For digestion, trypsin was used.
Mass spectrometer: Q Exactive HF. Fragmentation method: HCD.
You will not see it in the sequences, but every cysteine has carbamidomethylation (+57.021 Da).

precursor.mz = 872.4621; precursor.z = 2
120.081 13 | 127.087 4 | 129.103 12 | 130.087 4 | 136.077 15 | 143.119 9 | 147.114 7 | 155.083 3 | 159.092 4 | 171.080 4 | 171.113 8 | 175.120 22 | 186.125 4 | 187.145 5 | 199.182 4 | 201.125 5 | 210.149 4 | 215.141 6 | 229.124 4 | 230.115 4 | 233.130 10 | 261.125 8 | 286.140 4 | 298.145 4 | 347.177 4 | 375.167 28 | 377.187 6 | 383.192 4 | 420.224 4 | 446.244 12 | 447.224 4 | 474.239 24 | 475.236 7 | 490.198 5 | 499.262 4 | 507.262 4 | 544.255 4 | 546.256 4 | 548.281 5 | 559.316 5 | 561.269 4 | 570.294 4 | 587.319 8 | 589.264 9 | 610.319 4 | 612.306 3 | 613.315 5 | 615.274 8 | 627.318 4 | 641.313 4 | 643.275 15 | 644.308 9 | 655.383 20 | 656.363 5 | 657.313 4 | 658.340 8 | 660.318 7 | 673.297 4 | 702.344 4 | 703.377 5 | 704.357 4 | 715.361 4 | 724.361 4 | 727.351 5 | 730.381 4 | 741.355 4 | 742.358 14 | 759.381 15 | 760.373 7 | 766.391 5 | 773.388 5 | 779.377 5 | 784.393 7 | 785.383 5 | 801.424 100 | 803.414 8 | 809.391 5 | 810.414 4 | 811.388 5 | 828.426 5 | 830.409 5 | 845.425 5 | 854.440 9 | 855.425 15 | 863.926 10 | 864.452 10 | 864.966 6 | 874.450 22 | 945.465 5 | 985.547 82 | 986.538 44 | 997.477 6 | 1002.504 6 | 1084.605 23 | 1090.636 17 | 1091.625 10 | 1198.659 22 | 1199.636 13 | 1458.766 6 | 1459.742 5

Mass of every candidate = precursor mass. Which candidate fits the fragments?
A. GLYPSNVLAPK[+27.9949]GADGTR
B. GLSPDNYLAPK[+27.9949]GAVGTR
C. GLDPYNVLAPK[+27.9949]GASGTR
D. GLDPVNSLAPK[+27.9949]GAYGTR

Option C. b and y ions matched to peaks: 2 for A, 2 for B, 15 for C and 5 for D.

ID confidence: strong
Assigned peaks:
- 136.077: immonium Y
- 143.119: a2
- 171.113: b2
- 175.120: y1
- 233.130: internal PY-CO
- 261.125: internal PY
- 286.140: b3
- 375.167: internal PYN
- 383.192: b4
- 420.224: y4
- 474.239: y5-NH3
- 490.198: internal DPYN
- 546.256: b5
- 548.281: y6
- 587.319: internal PYNVL
- 627.318: b12++
- 643.275: b6-NH3
- 704.357: y7
- 741.355: b7-H2O
- 759.381: b7
- 784.393: y8-NH3
- 801.424: y8
- 854.440: b8-H2O
- 855.425: b8-NH3
- 863.926: p-NH3++
- 985.547: y10
- 1084.605: y11
- 1198.659: y12
- 1458.766: y14